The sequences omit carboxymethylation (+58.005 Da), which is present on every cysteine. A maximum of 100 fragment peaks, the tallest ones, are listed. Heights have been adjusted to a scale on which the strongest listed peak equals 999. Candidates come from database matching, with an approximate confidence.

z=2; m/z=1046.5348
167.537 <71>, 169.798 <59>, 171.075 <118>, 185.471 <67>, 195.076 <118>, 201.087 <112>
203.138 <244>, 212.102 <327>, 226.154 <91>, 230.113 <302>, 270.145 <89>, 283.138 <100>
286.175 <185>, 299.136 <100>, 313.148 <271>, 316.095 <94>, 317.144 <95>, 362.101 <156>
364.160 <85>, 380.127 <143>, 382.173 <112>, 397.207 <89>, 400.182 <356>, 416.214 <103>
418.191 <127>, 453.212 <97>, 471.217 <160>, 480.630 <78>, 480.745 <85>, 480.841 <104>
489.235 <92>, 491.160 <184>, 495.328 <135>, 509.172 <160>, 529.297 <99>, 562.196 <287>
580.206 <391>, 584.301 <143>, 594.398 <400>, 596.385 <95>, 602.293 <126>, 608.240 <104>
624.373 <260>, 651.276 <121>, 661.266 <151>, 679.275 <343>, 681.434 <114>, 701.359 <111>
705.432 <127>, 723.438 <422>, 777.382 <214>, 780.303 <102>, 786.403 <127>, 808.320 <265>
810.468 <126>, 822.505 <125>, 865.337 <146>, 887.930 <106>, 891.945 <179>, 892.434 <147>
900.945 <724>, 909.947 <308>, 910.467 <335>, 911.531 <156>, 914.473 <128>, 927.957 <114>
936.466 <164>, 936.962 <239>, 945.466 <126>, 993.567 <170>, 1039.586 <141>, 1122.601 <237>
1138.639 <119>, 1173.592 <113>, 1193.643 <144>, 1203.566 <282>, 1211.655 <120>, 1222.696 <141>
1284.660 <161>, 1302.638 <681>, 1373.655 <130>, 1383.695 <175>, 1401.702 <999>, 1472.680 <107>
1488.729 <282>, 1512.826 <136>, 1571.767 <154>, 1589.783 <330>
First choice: EACFAVEGPKLVVSTQTALA, probability 0.99
Modifications: only the fixed ones
Bond coverage: 14 of 19
Taxon: Bos taurus
Order taken from the database: E1-A2, P9-L11, Q16-T17, L19-A20
Peak assignments: 203.138 -> y2 +LA; 201.087 -> b2 +EA; 362.101 -> b3 +C; 509.172 -> b4 +F; 580.206 -> b5 +A; 679.275 -> b6 +V; 808.320 -> b7 +E; 865.337 -> b8 +G; 1203.566 -> b11 +PKL; 602.293 -> b11^2; 1302.638 -> b12 +V; 1401.702 -> b13 +V; 701.359 -> b13^2; 1488.729 -> b14 +S; 1589.783 -> b15 +T; 909.947 -> b17^2 +QT; 945.466 -> b18^2 +A; 491.160 -> b4-H2O; 562.196 -> b5-H2O; 661.266 -> b6-H2O; 1383.695 -> b13-H2O; 1571.767 -> b15-H2O; 900.945 -> b17-H2O^2; 936.466 -> b18-H2O^2; 936.962 -> b18-NH3^2; 651.276 -> a6; 212.102 -> TQ-H2O internal; 226.154 -> PK internal; 230.113 -> TQ internal; 286.175 -> VVS internal; 299.136 -> STQ-H2O internal; 317.144 -> STQ internal; 380.127 -> ACF internal; 416.214 -> VSTQ internal; 418.191 -> STQT internal

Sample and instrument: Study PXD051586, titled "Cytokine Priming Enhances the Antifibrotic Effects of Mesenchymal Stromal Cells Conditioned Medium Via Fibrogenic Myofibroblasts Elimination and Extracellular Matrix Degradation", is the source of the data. Organism: Homo sapiens. The sample: strain: adipose-derived mesenchymal stromal cells; material: conditioned medium; treatment: none (resting); extract: proteins retained on 3 kDa filter. Peptides were produced with trypsin as the protease. Instrument of acquisition: Orbitrap Fusion.